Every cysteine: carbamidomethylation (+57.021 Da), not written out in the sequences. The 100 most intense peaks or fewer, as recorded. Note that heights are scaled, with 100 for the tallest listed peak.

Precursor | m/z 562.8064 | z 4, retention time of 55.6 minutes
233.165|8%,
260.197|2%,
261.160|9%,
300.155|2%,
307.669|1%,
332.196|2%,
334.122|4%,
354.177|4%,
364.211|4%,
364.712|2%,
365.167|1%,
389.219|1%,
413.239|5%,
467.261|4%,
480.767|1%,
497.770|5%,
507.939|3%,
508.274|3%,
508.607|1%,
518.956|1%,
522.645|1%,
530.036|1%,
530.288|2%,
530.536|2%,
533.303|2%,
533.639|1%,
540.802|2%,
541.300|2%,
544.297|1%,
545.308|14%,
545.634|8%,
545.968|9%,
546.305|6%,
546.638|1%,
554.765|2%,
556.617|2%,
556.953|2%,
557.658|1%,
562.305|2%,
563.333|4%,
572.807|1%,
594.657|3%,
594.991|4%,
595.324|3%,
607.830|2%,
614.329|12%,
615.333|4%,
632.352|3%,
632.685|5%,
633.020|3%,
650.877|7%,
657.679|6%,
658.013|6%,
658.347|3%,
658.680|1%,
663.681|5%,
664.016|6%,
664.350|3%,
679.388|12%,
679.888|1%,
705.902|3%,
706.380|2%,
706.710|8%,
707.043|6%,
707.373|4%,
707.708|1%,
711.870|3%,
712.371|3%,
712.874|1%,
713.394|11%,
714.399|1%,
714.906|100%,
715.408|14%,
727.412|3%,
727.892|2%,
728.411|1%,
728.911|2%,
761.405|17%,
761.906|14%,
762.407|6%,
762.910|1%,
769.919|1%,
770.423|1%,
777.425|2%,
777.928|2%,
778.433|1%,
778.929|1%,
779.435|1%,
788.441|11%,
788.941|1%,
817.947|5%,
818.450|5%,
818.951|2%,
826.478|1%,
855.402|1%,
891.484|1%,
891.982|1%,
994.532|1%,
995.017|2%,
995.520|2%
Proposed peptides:
1) AGRVEQGVVKPGDEVIFLPTH (good, 90%)
Theoretical neutral mass: 2247.2012 Da | Bonds covered: 5 of 20 | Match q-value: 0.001 | Measured neutral mass: 2247.196 Da
Peaks accounted for:
354.177	y3
467.261	y4
614.329	y5
307.669	y5²⁺
727.412	y6
364.211	y6²⁺
826.478	y7
711.870	b14²⁺
761.405	b15²⁺
507.939	b15³⁺
817.947	b16²⁺
545.634	b16³⁺
891.484	b17²⁺
594.657	b17³⁺
632.352	b18³⁺
364.712	y6²⁺ isotope
508.274	b15³⁺ isotope
508.607	b15³⁺ 2nd isotope
545.968	b16³⁺ isotope
546.305	b16³⁺ 2nd isotope
546.638	b16³⁺ 3rd isotope
594.991	b17³⁺ isotope
595.324	b17³⁺ 2nd isotope
615.333	y5 isotope
632.685	b18³⁺ isotope
633.020	b18³⁺ 2nd isotope
712.371	b14²⁺ isotope
712.874	b14²⁺ 2nd isotope
728.411	y6 isotope
761.906	b15²⁺ isotope
762.407	b15²⁺ 2nd isotope
762.910	b15²⁺ 3rd isotope
818.450	b16²⁺ isotope
818.951	b16²⁺ 2nd isotope
891.982	b17²⁺ isotope

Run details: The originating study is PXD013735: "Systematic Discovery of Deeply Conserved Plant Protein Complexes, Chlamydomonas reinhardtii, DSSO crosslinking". Sample species: Chlamydomonas reinhardtii. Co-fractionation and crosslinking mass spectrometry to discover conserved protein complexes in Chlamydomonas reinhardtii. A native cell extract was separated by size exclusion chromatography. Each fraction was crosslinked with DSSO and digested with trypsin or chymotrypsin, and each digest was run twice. Proteins were subjected to digestion with chymotrypsin. Fragmentation by CID; spectra measured on Orbitrap Fusion Lumos.